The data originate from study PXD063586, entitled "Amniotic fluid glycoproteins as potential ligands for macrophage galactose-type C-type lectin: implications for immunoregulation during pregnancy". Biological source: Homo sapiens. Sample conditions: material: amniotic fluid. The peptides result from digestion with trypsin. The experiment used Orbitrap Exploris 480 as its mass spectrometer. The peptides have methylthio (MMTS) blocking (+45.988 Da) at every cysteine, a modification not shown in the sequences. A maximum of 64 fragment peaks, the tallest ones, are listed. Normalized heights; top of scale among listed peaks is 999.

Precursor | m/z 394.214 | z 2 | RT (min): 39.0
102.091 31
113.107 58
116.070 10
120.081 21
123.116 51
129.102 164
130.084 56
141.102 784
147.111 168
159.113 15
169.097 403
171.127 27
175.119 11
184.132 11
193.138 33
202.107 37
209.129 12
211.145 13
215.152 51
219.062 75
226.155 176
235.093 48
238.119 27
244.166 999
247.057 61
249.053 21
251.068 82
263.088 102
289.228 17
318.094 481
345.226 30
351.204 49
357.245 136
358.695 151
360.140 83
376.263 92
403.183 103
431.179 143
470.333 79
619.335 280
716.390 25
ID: unassigned
Precursor neutral mass: 786.413 Da